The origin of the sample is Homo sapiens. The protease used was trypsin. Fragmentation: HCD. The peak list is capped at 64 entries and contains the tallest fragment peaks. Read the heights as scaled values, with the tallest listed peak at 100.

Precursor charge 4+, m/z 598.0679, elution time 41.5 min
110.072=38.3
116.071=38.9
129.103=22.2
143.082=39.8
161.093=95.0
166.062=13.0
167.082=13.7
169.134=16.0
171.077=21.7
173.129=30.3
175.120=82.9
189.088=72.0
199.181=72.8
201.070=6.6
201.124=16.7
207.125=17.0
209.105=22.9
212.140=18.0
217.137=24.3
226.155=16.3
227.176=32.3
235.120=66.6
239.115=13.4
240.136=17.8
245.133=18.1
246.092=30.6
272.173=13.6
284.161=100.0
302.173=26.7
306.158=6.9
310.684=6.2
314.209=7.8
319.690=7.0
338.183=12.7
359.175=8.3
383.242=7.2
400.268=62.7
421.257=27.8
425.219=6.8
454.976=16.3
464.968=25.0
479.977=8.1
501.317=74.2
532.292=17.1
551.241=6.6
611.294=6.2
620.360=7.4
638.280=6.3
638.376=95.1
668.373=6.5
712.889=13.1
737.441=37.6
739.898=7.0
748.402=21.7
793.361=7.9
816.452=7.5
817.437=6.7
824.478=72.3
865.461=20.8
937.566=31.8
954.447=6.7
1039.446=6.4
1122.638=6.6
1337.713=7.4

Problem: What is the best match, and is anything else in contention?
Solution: {"TSLIMNPHASTNGQLSVHTPKR": "99%"}

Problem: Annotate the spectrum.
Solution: 284.161 is b3-H2O; 638.376 is y5; 161.093 is a2; 175.120 is y1; 501.317 is y4; 199.181 is LI-CO internal; 824.478 is y7; 189.088 is b2; 235.120 is PH internal; 400.268 is y3; 110.072 is Imm-H; 737.441 is y6; 227.176 is LI internal; 937.566 is y8; 246.092 is MN internal; 173.129 is SL-CO internal; 302.173 is b3; 217.137 is IM-CO internal; 209.105 is HA internal; 171.077 is b2-H2O; 748.402 is y14²⁺; 865.461 is y16²⁺; 245.133 is IM internal; 207.125 is PH-CO internal; 201.124 is SL internal; 226.155 is PK internal; 239.115 is HT internal; 712.889 is y13²⁺; 338.183 is VHT internal; 359.175 is IMN internal; 314.209 is SLI internal; 620.360 is y5-H2O; 383.242 is y3-NH3; 319.690 is y5²⁺; 739.898 is y14-NH3²⁺; 306.158 is PHA internal; 425.219 is SVHT internal; 1122.638 is y10; 310.684 is y5-H2O²⁺

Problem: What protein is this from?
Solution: Forkhead box protein P1 (FOXP1, Q9H334), residues 267 to 288.

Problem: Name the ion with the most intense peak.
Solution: Identity of m/z 284.161: b3-H2O - the first 3 residues (TSL), charge 1+ after loss of water.

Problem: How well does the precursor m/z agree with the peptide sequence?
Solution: Error in ppm: +3.9 (calculated m/z 598.0656).

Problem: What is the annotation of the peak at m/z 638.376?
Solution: m/z 638.376 is identified as y5, representing the last 5 residues (HTPKR), charge 1+.